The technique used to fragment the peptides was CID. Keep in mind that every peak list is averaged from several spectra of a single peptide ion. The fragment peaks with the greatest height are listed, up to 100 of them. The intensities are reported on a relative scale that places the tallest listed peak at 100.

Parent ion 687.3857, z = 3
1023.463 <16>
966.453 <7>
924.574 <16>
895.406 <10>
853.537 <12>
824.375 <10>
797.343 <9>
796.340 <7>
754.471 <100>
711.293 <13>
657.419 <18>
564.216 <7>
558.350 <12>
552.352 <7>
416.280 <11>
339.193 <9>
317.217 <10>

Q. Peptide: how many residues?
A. It has 21 residues.

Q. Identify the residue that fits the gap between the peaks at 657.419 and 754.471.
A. The match is proline (P): gap 97.052, residue mass 97.053.

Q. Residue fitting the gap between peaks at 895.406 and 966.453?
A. The step is 71.047; alanine (A) has residue mass 71.037 and matches it.

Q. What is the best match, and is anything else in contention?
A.
1) VDDSFFIAAGLAVPVAAVIGK, 0.99

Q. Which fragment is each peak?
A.
317.217 y3
339.193 int PVAA
416.280 y4
558.350 y6
564.216 b5
657.419 y7
711.293 b6
754.471 y8
824.375 b7
853.537 y9
895.406 b8
924.574 y10
966.453 b9
1023.463 b10

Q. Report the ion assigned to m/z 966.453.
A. m/z 966.453 = b9; the first 9 residues (VDDSFFIAA), charge 1+.